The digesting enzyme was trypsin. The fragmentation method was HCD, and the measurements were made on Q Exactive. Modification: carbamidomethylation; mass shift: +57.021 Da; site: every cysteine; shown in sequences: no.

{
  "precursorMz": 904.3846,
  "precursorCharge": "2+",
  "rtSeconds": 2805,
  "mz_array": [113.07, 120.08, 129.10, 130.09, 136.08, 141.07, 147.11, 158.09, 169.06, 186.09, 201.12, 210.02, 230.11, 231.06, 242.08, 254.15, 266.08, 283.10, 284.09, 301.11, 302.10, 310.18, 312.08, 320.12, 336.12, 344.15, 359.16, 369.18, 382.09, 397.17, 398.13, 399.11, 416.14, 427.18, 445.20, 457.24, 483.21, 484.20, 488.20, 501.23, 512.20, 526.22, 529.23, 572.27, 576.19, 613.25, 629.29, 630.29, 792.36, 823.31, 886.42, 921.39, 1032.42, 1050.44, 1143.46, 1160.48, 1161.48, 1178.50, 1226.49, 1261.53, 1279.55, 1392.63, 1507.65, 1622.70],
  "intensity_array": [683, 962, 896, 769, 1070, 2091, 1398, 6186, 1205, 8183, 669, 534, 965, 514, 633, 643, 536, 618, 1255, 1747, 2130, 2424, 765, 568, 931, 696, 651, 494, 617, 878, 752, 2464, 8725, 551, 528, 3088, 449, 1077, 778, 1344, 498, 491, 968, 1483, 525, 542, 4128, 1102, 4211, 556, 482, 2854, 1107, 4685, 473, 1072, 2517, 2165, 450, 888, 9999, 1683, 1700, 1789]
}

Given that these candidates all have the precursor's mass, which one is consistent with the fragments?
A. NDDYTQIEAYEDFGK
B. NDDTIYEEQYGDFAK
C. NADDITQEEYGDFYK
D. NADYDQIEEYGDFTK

C, NADDITQEEYGDFYK.

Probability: 99%
Interpreted peaks:
120.08 Imm-F
129.10 y1-18
130.09 y1-17
136.08 Imm-Y
147.11 y1
158.09 a2
169.06 b2-17
186.09 b2
230.11 int. TQ
231.06 int. DD
283.10 b3-18
284.09 b3-17
301.11 b3
302.10 int. ADD
310.18 y2
320.12 int. GDF
336.12 int. YGD
344.15 int. DDI
359.16 int. TQE
398.13 b4-18
399.11 b4-17
416.14 b4
445.20 int. DDIT
457.24 y3
488.20 int. TQEE
501.23 a5
512.20 b5-17
529.23 b5
572.27 y4
613.25 b6-17
629.29 y5
792.36 y6
921.39 y7
1050.44 y8
1160.48 y9-18
1161.48 b10-18
1178.50 y9
1261.53 y10-18
1279.55 y10
1392.63 y11
1507.65 y12
1622.70 y13